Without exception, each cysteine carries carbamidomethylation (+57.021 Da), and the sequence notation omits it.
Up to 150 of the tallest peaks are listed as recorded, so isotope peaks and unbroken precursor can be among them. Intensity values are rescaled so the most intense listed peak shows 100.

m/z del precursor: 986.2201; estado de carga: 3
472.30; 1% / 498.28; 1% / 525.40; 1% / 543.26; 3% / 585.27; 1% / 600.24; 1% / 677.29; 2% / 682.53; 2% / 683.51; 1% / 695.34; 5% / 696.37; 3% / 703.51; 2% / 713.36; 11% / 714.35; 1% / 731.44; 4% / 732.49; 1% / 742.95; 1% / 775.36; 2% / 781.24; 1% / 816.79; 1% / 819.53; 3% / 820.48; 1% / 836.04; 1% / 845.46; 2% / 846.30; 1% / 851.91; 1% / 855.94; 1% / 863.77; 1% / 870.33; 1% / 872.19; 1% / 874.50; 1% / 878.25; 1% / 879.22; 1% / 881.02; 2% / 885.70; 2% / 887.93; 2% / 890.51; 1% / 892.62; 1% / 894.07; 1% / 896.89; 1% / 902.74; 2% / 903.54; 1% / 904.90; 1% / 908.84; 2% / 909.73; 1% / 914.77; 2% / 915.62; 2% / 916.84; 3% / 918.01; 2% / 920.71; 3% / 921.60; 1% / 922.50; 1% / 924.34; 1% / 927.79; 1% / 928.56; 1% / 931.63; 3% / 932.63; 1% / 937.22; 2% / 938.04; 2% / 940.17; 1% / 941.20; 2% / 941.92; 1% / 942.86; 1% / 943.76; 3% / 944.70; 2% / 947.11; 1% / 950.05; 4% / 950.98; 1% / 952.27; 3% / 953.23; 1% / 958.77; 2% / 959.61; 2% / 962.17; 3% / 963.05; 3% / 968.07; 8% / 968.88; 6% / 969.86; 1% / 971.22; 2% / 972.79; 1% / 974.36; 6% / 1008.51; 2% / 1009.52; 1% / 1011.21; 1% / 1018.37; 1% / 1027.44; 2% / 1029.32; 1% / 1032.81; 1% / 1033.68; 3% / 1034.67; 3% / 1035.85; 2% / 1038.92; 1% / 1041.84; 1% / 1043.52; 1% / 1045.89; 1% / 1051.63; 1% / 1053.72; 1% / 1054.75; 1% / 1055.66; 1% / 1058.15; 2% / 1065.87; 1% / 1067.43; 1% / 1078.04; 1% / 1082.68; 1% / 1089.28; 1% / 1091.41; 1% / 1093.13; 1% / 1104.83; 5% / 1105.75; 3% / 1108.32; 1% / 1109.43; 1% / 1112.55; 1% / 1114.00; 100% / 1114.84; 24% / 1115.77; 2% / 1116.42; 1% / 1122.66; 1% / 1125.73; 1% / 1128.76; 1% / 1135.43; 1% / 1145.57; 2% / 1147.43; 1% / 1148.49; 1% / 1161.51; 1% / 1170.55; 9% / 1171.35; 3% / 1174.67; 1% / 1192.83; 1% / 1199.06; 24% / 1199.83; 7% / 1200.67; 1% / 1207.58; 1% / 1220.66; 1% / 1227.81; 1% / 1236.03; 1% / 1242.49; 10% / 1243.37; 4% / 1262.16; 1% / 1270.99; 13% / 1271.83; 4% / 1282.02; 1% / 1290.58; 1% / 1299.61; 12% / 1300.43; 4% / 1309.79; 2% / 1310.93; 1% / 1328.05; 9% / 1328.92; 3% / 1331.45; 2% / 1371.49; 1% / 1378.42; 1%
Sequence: GASSGGGSGLPLLVTAAVDEIALTHPLLLAR
Estimated probability: 99%
Theoretical neutral mass: 2955.6393 Da | Backbone bonds with an ion: 11 of 30 | Source protein: HotDog ACOT-type domain-containing protein (CHLRE_01g037350v5, A0A2K3E750) | Protein positions: 215-245 | Neutral mass: 2955.638 Da | Order not shown by the fragments: G1-S4, P11-L13, V14-I21, H25-R31
Peak identities: 1114.00 = y(21)(2+), 1199.06 = y(23)(2+), 1270.99 = y(25)(2+), 1299.61 = y(26)(2+) or b(28)(2+), 713.36 = b(10)-18, 1242.49 = y(24)(2+), 1328.05 = y(27)(2+), 1170.55 = y(22)(2+), 1104.83 = y(10), 731.44 = b(10), 920.71 = y(8), 952.27 = y(18)(2+), 819.53 = y(7), 1105.75 = y(10)+i, 543.26 = b(8)-18, 1033.68 = y(9), 714.35 = b(10)-18+i, 820.48 = y(7)+i, 732.49 = b(10)+i, 921.60 = y(8)+i

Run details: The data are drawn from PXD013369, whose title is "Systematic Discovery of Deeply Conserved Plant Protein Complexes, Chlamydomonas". Sample species: Chlamydomonas reinhardtii. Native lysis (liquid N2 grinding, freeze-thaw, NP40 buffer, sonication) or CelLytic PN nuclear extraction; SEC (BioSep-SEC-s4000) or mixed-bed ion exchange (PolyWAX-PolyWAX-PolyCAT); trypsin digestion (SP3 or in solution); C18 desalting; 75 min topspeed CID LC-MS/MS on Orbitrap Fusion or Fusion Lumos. The sample: run type: fraction series; strain: UTEX 2337 (cell wall-less); material: whole cells; extract: nuclear extract (CelLytic PN kit); method: size exclusion fractionation (BioSep-SEC-s4000), Orbitrap Fusion; fraction: 27. The protease used was trypsin. Fragment tolerance: 0.5 m/z.